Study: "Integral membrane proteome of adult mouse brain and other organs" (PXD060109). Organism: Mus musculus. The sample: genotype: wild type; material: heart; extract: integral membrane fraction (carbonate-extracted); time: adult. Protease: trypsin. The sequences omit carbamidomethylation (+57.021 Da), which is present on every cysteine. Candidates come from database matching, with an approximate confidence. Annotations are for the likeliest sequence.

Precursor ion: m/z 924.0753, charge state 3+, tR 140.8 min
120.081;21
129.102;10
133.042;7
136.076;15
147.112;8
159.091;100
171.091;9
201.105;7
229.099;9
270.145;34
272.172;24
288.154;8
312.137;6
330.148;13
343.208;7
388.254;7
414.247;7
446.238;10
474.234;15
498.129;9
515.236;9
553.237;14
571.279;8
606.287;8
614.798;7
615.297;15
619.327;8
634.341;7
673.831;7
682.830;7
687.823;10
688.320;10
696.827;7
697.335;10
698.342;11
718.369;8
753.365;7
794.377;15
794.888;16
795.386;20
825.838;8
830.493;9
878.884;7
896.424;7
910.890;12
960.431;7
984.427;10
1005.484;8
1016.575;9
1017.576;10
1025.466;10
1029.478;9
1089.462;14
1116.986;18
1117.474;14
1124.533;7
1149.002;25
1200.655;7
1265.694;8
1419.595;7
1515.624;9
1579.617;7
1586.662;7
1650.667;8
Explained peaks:
mz,ion
272.172,y2
343.208,y3
414.247,y4
698.342,y6
960.431,y8
1089.462,y9
1419.595,y12
1579.617,y13
1650.667,y14
825.838,y14 2+
910.890,y16 2+
984.427,y17 2+
1149.002,y20 2+
288.154,b3
474.234,b4
571.279,b5
634.341,y6-CH4SO
896.424,y8-CH4SO
1025.466,y9-CH4SO
1124.533,y10-CH4SO
1515.624,y13-CH4SO
1586.662,y14-CH4SO
878.884,y16-CH4SO 2+
270.145,b3-H2O
446.238,a4
201.105,internal PM-CO
229.099,internal PM
312.137,internal PMT-H2O
330.148,internal PMT
120.081,imm F
133.042,imm C(cam)
159.091,imm W
Putative peptide: SSLWPMTFGLACCAVEMMHM[Oxidation]AAPR (strong, 90%)
Modified residues: oxidation on M20 | Theoretical neutral mass: 2769.2028 Da | Precursor error: +0.5 ppm | Share of listed intensity explained: 57% | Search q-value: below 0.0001 | Protein: NADH dehydrogenase [ubiquinone] iron-sulfur protein 7, mitochondrial (Ndufs7, Q9DC70) | Position in protein: 88-111 | Precursor neutral mass: 2769.204 Da